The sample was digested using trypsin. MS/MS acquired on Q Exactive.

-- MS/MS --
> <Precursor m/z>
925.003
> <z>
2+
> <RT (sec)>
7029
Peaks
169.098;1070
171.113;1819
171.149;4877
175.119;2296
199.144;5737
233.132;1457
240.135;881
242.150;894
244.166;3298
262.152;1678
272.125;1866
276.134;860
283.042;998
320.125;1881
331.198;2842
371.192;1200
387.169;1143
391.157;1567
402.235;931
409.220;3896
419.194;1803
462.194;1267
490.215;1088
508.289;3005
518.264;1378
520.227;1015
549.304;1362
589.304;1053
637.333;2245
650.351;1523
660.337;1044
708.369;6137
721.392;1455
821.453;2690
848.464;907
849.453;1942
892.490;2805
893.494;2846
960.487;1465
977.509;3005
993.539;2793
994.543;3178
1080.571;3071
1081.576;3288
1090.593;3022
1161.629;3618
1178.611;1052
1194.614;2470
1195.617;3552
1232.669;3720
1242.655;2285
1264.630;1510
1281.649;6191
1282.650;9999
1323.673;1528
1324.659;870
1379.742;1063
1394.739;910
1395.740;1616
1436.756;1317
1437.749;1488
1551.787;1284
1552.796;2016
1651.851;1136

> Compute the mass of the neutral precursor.
1847.991 Da, the result of (m/z minus 1.00728) times 2.

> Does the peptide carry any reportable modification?
The answer is no.

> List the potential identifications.
VVVDGFAALQQATFASPK (high)

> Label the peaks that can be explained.
a2+ = 171.149, b2+ = 199.144, y2+ = 244.166, int(VDG) = 272.125, int(GFA) = 276.134, int(DGF) = 320.125, y3+ = 331.198, int(VVDG) = 371.192, y4+ = 402.235, int(VDGF) = 419.194, y5+ = 549.304, y6+ = 650.351, y7+ = 721.392, y8+ = 849.453, y9-NH3+ = 960.487, y9+ = 977.509, y10+ = 1090.593, y11+ = 1161.629, y12+ = 1232.669, y13+ = 1379.742, y14+ = 1436.756, y14+ isotope = 1437.749, y15+ = 1551.787, y15+ isotope = 1552.796

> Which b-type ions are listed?
b2.

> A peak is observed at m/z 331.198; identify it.
Assignment for m/z 331.198: y3+, i.e. the last 3 residues (SPK), charge 1+.

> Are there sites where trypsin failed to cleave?
No missed cleavages.